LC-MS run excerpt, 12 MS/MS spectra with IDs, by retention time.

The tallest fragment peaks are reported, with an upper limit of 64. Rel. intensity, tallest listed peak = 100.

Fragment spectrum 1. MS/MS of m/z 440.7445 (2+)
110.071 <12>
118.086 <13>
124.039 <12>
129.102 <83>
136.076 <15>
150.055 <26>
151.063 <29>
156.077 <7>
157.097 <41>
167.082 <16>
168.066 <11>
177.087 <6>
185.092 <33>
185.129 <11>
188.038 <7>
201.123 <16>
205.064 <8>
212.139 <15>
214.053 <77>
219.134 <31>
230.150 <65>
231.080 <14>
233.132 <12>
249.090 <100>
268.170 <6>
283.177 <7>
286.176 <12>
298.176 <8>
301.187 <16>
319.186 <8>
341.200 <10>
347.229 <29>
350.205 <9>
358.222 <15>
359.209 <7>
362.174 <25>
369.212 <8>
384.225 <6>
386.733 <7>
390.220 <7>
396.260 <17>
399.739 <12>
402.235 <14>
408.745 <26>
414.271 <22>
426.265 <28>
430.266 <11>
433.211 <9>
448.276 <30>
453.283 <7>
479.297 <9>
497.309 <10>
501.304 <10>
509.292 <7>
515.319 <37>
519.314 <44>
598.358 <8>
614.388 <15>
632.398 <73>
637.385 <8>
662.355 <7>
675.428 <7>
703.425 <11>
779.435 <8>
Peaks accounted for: 249.090 is b2 | 632.398 is y6 | 519.314 is y5 | 185.092 is b2-CH4SO | 219.134 is y2 | 448.276 is y4 | 347.229 is y3 | 408.745 is precursor-CH4SO(2+) | 362.174 is b3 | 414.271 is internal-LATK | 301.187 is internal-ATK | 201.123 is y2-H2O | 358.222 is y7-CH4SO(2+) | 614.388 is y6-H2O | 402.235 is internal-ATKT | 231.080 is b2-H2O | 118.086 is y1 | 286.176 is internal-LAT | 430.266 is y4-H2O | 501.304 is y5-H2O | 433.211 is b4 | 779.435 is y7 | 369.212 is b4-CH4SO | 298.176 is b3-CH4SO | 598.358 is b6-CH4SO | 390.220 is y7(2+) | 283.177 is internal-ATK-H2O | 662.355 is b6
Suggested sequence: TM[Oxidation]LATKTV
Confidence: confident, 99%
Modified residues: oxidation on M2; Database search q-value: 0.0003; From protein: Nuclear pore complex protein Nup214 (NUP214, P35658)

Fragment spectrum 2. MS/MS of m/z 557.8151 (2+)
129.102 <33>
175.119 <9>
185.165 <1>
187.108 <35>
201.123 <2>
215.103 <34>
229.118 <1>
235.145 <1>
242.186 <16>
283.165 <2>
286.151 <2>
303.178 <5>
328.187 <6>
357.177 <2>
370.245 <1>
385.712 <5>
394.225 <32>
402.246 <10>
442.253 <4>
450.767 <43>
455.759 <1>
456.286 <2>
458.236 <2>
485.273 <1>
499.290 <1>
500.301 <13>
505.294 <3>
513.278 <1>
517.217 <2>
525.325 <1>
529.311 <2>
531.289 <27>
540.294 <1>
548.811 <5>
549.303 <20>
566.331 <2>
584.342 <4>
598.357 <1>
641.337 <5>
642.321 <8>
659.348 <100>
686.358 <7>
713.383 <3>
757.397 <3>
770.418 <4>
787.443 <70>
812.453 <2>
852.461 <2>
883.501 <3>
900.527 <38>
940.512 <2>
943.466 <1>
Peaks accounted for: 659.348 is y5 | 787.443 is y6 | 450.767 is y7(2+) | 900.527 is y7 | 187.108 is a2 | 215.103 is b2 | 394.225 is y6(2+) | 531.289 is y4 | 549.303 is precursor-NH3(2+) | 242.186 is internal-LK | 500.301 is y8(2+) | 402.246 is y3 | 175.119 is y1 | 642.321 is y5-NH3 | 328.187 is b3 | 385.712 is y6-NH3(2+) | 548.811 is precursor-H2O(2+) | 641.337 is y5-H2O | 303.178 is y2 | 584.342 is b5 | 442.253 is y7-NH3(2+) | 770.418 is y6-NH3 | 713.383 is b6 | 883.501 is y7-NH3 | 566.331 is b5-H2O | 357.177 is internal-QEV | 201.123 is internal-EV-CO | 812.453 is b7 | 286.151 is y2-NH3 | 940.512 is b8 | 456.286 is b4 | 370.245 is internal-LKQ | 513.278 is y4-H2O | 229.118 is internal-EV | 485.273 is internal-KQEV | 499.290 is internal-LKQE
Suggested sequence: DVLKQEVQR
Confidence: confident, 99%
Modified residues: none; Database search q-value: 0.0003; From protein: Sedoheptulokinase (SHPK, Q9UHJ6)

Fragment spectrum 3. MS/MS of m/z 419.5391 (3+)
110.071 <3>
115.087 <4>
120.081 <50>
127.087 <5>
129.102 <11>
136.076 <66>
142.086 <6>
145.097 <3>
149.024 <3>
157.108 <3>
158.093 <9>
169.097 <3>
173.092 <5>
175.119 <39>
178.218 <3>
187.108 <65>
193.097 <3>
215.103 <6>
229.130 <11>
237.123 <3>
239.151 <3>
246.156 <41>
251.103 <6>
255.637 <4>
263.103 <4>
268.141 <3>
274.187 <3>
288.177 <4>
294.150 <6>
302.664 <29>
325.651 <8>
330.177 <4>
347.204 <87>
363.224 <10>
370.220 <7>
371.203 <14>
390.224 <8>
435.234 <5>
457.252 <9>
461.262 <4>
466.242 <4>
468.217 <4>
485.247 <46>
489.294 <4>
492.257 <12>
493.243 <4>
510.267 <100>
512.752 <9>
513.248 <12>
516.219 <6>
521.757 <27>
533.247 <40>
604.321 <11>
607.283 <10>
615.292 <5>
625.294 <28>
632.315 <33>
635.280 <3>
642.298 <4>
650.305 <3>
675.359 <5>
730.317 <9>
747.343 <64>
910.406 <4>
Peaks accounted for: 510.267 is y4 | 347.204 is y3 | 136.076 is imm. Y | 187.108 is a2 | 747.343 is b6 | 120.081 is imm. F | 485.247 is b4 | 246.156 is y2 | 533.247 is internal-RNFD | 175.119 is y1 | 632.315 is b5 | 625.294 is y5 | 521.757 is y8(2+) | 371.203 is b3 | 492.257 is y4-H2O | 513.248 is y8-NH3(2+) | 229.130 is y2-NH3 | 604.321 is a5 | 607.283 is y5-H2O | 457.252 is a4 | 512.752 is y8-H2O(2+) | 730.317 is b6-NH3 | 158.093 is y1-NH3 | 370.220 is internal-VRN | 215.103 is b2 | 173.092 is internal-TA | 615.292 is b5-NH3 | 330.177 is y3-NH3 | 255.637 is y4(2+) | 263.103 is internal-FD | 910.406 is b7 | 468.217 is b4-NH3 | 493.243 is y4-NH3 | 145.097 is internal-TA-CO | 157.108 is y1-H2O
Suggested sequence: DVRNFDYTAR
Confidence: confident, 99%
Modified residues: none; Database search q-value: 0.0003; From protein: ATP-dependent RNA helicase DHX29 (DHX29, Q7Z478)

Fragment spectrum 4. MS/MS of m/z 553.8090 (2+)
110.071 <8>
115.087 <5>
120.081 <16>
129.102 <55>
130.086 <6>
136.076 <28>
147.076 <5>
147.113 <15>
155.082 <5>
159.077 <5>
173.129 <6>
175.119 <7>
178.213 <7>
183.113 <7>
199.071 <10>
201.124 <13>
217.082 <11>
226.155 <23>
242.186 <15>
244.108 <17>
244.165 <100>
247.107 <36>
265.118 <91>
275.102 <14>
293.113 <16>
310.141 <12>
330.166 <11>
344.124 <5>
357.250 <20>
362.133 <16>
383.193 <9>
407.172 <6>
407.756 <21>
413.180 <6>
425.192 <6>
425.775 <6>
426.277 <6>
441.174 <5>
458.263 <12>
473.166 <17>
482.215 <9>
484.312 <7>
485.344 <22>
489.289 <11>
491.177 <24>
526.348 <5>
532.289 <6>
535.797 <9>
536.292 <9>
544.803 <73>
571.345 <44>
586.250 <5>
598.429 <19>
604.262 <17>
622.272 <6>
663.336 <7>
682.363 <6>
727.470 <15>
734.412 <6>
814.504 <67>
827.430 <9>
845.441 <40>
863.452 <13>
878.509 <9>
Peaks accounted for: 244.165 is y2 | 265.118 is a2 | 544.803 is precursor-H2O(2+) | 814.504 is y7 | 129.102 is y1-H2O | 845.441 is b7-H2O | 136.076 is imm. Y | 491.177 is b4-H2O | 226.155 is y2-H2O | 485.344 is y4 | 407.756 is y7(2+) | 357.250 is y3 | 598.429 is y5 | 604.262 is b5-H2O | 362.133 is b3-H2O | 293.113 is b2 | 242.186 is internal-IK | 727.470 is y6 | 147.113 is y1 | 275.102 is b2-H2O | 863.452 is b7 | 458.263 is internal-SEIK | 217.082 is internal-SE | 489.289 is y8(2+) | 330.166 is internal-SEI | 199.071 is internal-SE-H2O | 484.312 is internal-EIKI | 622.272 is b5 | 130.086 is y1-NH3
Suggested sequence: EYSEIKIPK
Confidence: confident, 99%
Modified residues: none; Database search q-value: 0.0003; From protein: Sialic acid-binding Ig-like lectin 7 (SIGLEC7, Q9Y286)

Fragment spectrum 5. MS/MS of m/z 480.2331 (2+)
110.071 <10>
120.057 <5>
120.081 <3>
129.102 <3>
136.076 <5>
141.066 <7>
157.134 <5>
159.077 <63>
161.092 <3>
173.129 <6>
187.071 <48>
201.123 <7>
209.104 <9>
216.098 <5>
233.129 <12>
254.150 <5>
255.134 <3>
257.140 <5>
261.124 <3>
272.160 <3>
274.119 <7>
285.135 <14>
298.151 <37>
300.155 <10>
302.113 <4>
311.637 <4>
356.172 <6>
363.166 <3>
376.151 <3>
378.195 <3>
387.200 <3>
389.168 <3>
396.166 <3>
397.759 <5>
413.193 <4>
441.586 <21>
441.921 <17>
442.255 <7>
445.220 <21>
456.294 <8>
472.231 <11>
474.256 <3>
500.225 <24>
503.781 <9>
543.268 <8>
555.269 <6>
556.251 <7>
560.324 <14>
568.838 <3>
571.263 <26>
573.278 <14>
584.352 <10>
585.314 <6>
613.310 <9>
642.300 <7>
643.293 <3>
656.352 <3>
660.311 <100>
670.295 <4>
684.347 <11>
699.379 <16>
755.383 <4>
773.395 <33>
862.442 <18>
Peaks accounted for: 660.311 is y6 | 159.077 is a2 | 187.071 is b2 | 298.151 is y3 | 773.395 is y7 | 500.225 is internal-SQFH | 445.220 is y4 | 285.135 is internal-FH | 573.278 is y5 | 110.071 is imm. H | 300.155 is b3 | 209.104 is internal-HA | 201.123 is internal-LS | 556.251 is y5-NH3 | 642.300 is y6-H2O | 173.129 is internal-LS-CO | 356.172 is internal-FHA | 216.098 is internal-SQ | 257.140 is internal-FH-CO | 413.193 is internal-QFH | 755.383 is y7-H2O | 363.166 is internal-SQF | 387.200 is y7(2+) | 120.081 is imm. F | 272.160 is a3 | 378.195 is y7-H2O(2+) | 161.092 is y2
Suggested sequence: DALSQFHAA
Confidence: confident, 99%
Modified residues: none; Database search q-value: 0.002; From protein: DnaJ homolog subfamily C member 3 (DNAJC3, Q13217)

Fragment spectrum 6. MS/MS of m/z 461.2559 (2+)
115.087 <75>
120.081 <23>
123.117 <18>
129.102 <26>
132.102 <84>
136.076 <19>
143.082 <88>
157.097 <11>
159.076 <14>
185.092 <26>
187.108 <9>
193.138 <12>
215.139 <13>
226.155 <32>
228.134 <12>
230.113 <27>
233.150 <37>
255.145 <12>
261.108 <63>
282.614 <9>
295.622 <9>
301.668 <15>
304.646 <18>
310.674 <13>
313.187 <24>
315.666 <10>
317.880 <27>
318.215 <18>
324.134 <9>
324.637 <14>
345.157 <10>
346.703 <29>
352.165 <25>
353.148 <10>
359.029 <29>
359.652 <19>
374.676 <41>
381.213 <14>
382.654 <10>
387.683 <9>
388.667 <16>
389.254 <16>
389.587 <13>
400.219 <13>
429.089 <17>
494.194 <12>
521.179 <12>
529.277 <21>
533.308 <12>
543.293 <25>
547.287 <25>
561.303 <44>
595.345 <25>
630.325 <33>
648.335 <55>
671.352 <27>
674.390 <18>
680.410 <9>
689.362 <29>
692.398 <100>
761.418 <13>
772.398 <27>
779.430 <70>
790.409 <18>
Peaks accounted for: 692.398 is y6 | 143.082 is b2 | 132.102 is y1 | 115.087 is a2 | 779.430 is y7 | 561.303 is internal-PKSFT | 233.150 is y2 | 226.155 is internal-PK | 346.703 is y6(2+) | 689.362 is b7 | 772.398 is b8-H2O | 230.113 is b3 | 671.352 is b7-H2O | 185.092 is internal-SP | 595.345 is y5 | 313.187 is internal-SPK | 120.081 is imm. F | 790.409 is b8 | 674.390 is y6-H2O | 159.076 is internal-AS | 381.213 is y7-H2O(2+) | 215.139 is y2-H2O | 400.219 is internal-SPKS | 761.418 is y7-H2O | 228.134 is b5(2+) | 157.097 is internal-SP-CO
Suggested sequence: AASPKSFTL
Confidence: confident, 99%
Modified residues: none; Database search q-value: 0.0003

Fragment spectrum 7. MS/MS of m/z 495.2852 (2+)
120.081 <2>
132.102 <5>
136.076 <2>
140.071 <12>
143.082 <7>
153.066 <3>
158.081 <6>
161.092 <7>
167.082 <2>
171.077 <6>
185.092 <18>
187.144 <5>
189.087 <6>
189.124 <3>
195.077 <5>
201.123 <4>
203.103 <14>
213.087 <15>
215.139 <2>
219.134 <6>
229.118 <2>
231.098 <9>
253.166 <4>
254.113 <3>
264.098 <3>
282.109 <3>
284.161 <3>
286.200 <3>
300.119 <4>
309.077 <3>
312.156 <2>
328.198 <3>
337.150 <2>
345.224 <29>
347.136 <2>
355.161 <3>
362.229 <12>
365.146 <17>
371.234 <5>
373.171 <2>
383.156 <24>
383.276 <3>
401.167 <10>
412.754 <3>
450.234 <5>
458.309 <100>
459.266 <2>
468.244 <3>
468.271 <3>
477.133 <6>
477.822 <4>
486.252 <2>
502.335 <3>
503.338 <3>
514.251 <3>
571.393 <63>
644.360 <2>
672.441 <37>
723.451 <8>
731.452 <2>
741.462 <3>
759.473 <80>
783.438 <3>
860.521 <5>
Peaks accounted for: 458.309 is y4 | 759.473 is y7 | 571.393 is y5 | 672.441 is y6 | 345.224 is y3 | 213.087 is b2-H2O | 203.103 is a2 | 401.167 is b4-H2O | 231.098 is b2 | 161.092 is internal-TS-CO | 171.077 is internal-TS-H2O | 189.087 is internal-TS | 860.521 is y8 | 132.102 is y1 | 187.144 is internal-TI-CO | 371.234 is y7-H2O(2+) | 300.119 is b3-H2O | 741.462 is y7-H2O | 286.200 is y5(2+) | 189.124 is y2 | 783.438 is b7-H2O | 328.198 is y3-NH3 | 514.251 is b5-H2O | 383.276 is internal-IIR | 215.139 is internal-TI
Suggested sequence: ETSTIIRGL
Confidence: confident, 99%
Modified residues: none; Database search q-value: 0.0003; From protein: Tyrosine-protein kinase receptor Tie-1 (TIE1, P35590)

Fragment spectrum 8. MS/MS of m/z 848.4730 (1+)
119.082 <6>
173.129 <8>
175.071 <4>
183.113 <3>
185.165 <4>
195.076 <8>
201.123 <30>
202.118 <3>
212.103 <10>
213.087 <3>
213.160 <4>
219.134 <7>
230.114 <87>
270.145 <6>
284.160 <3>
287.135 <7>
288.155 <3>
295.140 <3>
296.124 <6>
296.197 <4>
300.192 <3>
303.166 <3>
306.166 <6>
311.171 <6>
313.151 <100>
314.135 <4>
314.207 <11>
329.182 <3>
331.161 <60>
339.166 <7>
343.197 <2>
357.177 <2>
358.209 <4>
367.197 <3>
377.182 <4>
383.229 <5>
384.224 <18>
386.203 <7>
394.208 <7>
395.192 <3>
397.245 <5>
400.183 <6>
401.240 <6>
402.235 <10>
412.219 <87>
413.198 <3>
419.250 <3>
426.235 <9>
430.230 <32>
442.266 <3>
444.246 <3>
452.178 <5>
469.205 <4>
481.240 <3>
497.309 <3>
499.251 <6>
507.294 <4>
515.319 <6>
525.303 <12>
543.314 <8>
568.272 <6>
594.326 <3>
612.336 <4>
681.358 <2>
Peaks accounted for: 230.114 is b2 | 412.219 is b4-H2O | 331.161 is b3 | 430.230 is b4 | 201.123 is y2-H2O | 525.303 is b5-H2O | 314.207 is internal-TVI | 402.235 is a4 | 543.314 is b5 | 219.134 is y2 | 306.166 is y3 | 311.171 is internal-QTV-H2O | 515.319 is a5 | 401.240 is y4-H2O | 213.160 is internal-VI | 612.336 is b6-H2O | 185.165 is internal-VI-CO | 175.071 is internal-SS | 296.197 is internal-TVI-H2O | 329.182 is internal-QTV | 419.250 is y4 | 288.155 is y3-H2O | 300.192 is internal-VIS | 202.118 is a2 | 442.266 is internal-QTVI | 303.166 is a3
Suggested sequence: TQTVISSI
Confidence: confident, 99%
Modified residues: none; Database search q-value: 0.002; From protein: Zinc finger protein 106 (ZNF106, Q9H2Y7)

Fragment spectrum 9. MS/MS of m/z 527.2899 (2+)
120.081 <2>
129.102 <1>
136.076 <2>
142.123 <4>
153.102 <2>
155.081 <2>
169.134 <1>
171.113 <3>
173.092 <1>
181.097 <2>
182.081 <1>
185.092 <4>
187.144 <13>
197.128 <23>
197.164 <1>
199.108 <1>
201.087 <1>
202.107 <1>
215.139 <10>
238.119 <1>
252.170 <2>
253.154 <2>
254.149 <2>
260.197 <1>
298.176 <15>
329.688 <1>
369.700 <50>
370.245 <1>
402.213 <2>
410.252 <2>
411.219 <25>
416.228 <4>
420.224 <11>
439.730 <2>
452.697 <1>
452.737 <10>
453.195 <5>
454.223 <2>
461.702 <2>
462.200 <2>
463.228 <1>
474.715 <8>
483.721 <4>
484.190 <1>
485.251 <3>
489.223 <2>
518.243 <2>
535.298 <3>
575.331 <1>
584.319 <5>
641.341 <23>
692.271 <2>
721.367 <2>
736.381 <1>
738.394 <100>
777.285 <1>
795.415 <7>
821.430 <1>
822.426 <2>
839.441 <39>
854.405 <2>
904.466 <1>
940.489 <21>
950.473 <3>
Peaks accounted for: 738.394 is y6 | 369.700 is y6(2+) | 839.441 is y7 | 411.219 is y7-H2O(2+) | 197.128 is b2-H2O | 641.341 is y5 | 940.489 is y8 | 298.176 is b3-H2O | 187.144 is a2 | 420.224 is y7(2+) | 215.139 is b2 | 584.319 is y4 | 485.251 is y3 | 171.113 is internal-TP-CO | 721.367 is y6-NH3 | 254.149 is internal-PGV | 120.081 is imm. F | 136.076 is imm. Y | 410.252 is internal-PGVR | 155.081 is internal-PG | 181.097 is internal-TP-H2O | 822.426 is y7-H2O 13C | 182.081 is y1 | 821.430 is y7-H2O | 199.108 is internal-TP
Suggested sequence: ITTPGVRFY
Confidence: confident, 99%
Modified residues: none; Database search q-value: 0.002; From protein: E3 ubiquitin-protein ligase MYCBP2 (MYCBP2, O75592)

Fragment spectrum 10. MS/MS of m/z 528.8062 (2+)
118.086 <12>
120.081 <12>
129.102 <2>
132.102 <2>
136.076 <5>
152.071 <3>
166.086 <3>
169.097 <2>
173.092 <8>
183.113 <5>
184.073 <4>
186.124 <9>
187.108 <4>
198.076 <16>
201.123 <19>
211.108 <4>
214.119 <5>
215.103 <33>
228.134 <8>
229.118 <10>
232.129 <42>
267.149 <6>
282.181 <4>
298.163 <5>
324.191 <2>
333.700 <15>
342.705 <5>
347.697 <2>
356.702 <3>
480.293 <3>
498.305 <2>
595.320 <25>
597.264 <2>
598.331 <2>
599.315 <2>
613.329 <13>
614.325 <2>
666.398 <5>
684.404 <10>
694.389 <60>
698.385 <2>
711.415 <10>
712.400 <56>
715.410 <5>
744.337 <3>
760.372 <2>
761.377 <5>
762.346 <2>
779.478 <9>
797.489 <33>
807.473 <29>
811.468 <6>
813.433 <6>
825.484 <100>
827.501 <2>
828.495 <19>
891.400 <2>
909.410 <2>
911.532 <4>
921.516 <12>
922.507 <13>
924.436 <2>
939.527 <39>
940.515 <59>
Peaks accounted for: 825.484 is b7 | 694.389 is b6-H2O | 712.400 is b6 | 232.129 is y2 | 939.527 is b8 | 797.489 is a7 | 215.103 is y2-NH3 | 807.473 is b7-H2O | 595.320 is b5-H2O | 201.123 is a2 | 828.495 is y7 | 613.329 is b5 | 922.507 is b8-NH3 | 118.086 is y1 | 921.516 is b8-H2O | 684.404 is a6 | 229.118 is b2 | 228.134 is internal-IN | 811.468 is y7-NH3 | 214.119 is y2-H2O | 298.163 is b5-H2O(2+) | 715.410 is y6 | 911.532 is a8 | 211.108 is b2-H2O | 356.702 is b6(2+) | 480.293 is b4-H2O | 498.305 is b4 | 324.191 is b3-H2O | 347.697 is b6-H2O(2+) | 698.385 is y6-NH3
Suggested sequence: EVIRDVINV
Confidence: confident, 99%
Modified residues: none; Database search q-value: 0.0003; From protein: U11/U12 small nuclear ribonucleoprotein 48 kDa protein (SNRNP48, Q6IEG0)

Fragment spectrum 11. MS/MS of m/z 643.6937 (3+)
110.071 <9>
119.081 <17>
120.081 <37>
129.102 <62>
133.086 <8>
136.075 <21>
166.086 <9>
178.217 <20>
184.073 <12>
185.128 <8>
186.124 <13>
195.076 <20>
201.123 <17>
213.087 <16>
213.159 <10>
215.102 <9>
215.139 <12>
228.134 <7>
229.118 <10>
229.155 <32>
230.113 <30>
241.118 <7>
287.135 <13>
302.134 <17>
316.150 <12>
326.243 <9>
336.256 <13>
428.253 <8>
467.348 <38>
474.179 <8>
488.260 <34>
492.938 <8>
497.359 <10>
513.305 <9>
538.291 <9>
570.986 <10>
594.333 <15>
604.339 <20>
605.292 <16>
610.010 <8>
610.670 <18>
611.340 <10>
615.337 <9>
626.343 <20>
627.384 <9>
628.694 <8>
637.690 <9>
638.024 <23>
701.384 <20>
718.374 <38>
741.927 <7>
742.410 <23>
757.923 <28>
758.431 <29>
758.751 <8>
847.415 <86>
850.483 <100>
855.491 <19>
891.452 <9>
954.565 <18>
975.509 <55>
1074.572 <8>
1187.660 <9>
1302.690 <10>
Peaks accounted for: 850.483 is y15(2+) | 847.415 is y7 | 975.509 is y8 | 718.374 is y6 | 488.260 is y8(2+) | 230.113 is b2 | 758.431 is y13(2+) 13C | 757.923 is y13(2+) | 638.024 is precursor-NH3(3+) | 742.410 is b7 | 701.384 is y12(2+) | 855.491 is b8 | 954.565 is b9 | 201.123 is y2-H2O | 213.087 is b2-NH3 | 605.292 is y5 | 594.333 is y10(2+) | 186.124 is internal-GK | 287.135 is b3 | 316.150 is y3-H2O | 213.159 is internal-IV | 1302.690 is y11 | 229.118 is internal-DL | 215.102 is internal-VD | 1187.660 is y10 | 627.384 is b6 | 637.690 is precursor-H2O(3+) | 428.253 is b8(2+) | 1074.572 is y9 | 610.010 is y16(3+)
Suggested sequence: TQGKIVDLVKELDRDTV
Confidence: confident, 99%
Modified residues: none; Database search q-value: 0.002; From protein: Alpha-1-antitrypsin (SERPINA1, P01009)

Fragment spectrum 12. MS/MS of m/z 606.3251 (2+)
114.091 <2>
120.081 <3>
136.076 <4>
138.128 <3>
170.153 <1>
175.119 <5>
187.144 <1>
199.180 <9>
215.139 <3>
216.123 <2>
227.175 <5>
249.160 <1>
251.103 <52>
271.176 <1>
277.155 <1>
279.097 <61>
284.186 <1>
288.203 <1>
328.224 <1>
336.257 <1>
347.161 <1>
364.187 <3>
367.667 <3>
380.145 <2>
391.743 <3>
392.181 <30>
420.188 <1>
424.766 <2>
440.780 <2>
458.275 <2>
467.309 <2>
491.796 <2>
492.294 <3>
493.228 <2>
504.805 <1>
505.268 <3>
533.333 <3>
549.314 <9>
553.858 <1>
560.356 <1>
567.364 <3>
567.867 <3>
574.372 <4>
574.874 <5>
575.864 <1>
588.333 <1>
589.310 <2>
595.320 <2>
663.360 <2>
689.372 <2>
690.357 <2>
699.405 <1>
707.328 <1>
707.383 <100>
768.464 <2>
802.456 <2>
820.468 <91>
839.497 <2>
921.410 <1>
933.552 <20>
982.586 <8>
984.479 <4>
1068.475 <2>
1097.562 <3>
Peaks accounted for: 707.383 is y7 | 820.468 is y8 | 279.097 is b2 | 251.103 is a2 | 392.181 is b3 | 933.552 is y9 | 199.180 is internal-II-CO | 549.314 is y5 | 175.119 is y1 | 227.175 is internal-II | 136.076 is imm. Y | 492.294 is y4 | 215.139 is internal-IT | 120.081 is imm. F | 505.268 is b4 | 364.187 is a3 | 690.357 is y7-NH3 | 802.456 is y8-H2O | 689.372 is y7-H2O | 458.275 is y9-H2O(2+) | 589.310 is y6-NH3 | 328.224 is internal-IIT | 271.176 is y2-NH3 | 249.160 is internal-YI-CO | 288.203 is y2 | 187.144 is internal-IT-CO | 277.155 is internal-YI
Suggested sequence: DYIITGGGFLR
Confidence: confident, 99%
Modified residues: none; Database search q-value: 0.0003; From protein: Protein mono-ADP-ribosyltransferase PARP14 (PARP14, Q460N5)

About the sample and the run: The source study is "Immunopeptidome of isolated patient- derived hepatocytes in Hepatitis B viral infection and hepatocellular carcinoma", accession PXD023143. This one is from Homo sapiens. Sample conditions: extract: HLA-I bound peptides (immunoprecipitation). Enzyme: none (no digestion step). Instrument used: Orbitrap Fusion Lumos. Fragmentation used: HCD.